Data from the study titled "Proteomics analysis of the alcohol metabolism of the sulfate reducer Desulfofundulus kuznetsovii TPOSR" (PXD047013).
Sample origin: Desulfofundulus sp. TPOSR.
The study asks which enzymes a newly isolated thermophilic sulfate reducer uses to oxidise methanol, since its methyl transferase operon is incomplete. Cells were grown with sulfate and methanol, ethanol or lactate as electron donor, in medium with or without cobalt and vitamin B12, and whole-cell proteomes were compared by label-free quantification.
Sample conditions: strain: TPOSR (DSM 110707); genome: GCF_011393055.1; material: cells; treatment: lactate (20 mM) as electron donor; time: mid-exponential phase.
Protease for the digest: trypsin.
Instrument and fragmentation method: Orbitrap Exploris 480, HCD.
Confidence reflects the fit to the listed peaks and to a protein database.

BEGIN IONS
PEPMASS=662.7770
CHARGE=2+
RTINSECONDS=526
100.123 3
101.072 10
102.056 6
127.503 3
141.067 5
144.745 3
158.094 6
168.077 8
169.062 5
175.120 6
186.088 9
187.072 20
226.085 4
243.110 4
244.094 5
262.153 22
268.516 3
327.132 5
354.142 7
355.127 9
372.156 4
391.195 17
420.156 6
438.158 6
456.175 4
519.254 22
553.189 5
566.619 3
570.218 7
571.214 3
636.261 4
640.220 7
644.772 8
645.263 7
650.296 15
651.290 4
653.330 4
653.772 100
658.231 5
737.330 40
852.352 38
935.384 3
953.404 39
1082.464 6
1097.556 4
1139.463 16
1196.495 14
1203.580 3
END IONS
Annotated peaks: a(1) = 101.072, imm(E) = 102.056, a(2) = 158.094, b(2)-H2O = 168.077, b(2)-NH3 = 169.062, y(1) = 175.120, b(2) = 186.088, internal GE = 187.072, b(3)-NH3 = 226.085, b(3) = 243.110, internal GGE = 244.094, y(2) = 262.153, b(4)-H2O = 354.142, b(4)-NH3 = 355.127, b(4) = 372.156, y(3) = 391.195, b(5)-NH3 = 456.175, y(4) = 519.254, b(6)-H2O = 570.218, y(5) = 650.296, precursor-H2O(2+) = 653.772, b(7)-NH3 = 658.231, y(6) = 737.330, y(7) = 852.352, y(8)-H2O = 935.384, y(8) = 953.404, y(10) = 1139.463, y(11) = 1196.495
Top candidate: QGGETDSMQESR, 0.99
Modifications: none
Molecular formula: C49H81N17O24S
Calculated mass: 1323.5361 Da
Error: +2.5 ppm